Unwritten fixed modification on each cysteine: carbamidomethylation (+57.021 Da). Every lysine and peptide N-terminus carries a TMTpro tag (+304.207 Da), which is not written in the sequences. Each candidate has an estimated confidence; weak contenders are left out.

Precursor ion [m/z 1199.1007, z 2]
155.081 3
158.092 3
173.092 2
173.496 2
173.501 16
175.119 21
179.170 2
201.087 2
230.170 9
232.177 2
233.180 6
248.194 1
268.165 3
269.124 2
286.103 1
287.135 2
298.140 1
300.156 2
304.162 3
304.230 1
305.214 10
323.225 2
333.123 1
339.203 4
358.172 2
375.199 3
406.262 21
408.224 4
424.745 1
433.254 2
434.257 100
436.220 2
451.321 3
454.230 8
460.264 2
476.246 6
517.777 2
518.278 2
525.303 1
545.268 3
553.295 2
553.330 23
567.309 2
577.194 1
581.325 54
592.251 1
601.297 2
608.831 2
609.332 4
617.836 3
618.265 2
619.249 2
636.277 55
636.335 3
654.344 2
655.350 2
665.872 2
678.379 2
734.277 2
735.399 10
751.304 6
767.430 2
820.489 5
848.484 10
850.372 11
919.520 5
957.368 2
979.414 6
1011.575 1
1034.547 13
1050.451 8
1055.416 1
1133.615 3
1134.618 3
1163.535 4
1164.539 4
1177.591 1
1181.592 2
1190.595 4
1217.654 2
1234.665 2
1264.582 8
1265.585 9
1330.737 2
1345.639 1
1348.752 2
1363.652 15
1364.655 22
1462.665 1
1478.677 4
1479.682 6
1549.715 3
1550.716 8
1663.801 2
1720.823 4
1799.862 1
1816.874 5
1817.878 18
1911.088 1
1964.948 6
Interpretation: EFPGLADVTIAEVDCTAER
Match confidence: 99%
Modified residues: only the fixed ones
Formula: C97[13C]7H166N24[15N]2O36S
Calculated monoisotopic mass: 2396.1854 Da
Precursor error: +0.6 ppm
Matched intensity: 77%
Bond coverage: 18 of 18
Species: Rattus norvegicus
Marked peaks:
int(PG) 155.08
y1-NH3 158.09
int(TA) 173.09
y1 175.12
int(AE) 201.09
int(PGL) 268.17
y2-NH3 287.14
int(LAD) 300.16
y2 304.16
tag ion 305.21
int(CTA) 333.12
int(PGLA) 339.20
y3-NH3 358.17
y3 375.20
a1 406.26
b1 434.26
int(PGLAD) 454.23
y4 476.25
int(PGLADV) 553.30
a2 553.33
b2 581.33
y5-H2O 618.27
y5-NH3 619.25
y5 636.28
b3 678.38
y6-NH3 734.28
b4 735.40
y6 751.30
a5 820.49
b5 848.48
y7 850.37
b6 919.52
y8 979.41
b7 1034.55
y9 1050.45
b8 1133.62
b8 M+1 1134.62
y10 1163.54
y10 M+1 1164.54
prec-NH3^2 1190.60
b9 1234.67
y11 1264.58
y11 M+1 1265.59
y12-H2O 1345.64
y12 1363.65
y12 M+1 1364.66
y13 1478.68
y13 M+1 1479.68
y14 1549.72
y17-NH3 1799.86
y17 1816.87

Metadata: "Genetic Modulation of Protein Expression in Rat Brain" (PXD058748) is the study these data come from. The analysed material came from Rattus norvegicus. The sample: material: whole brain. The protein sample was treated with trypsin for digestion. Instrument = Orbitrap Fusion; fragmentation = HCD.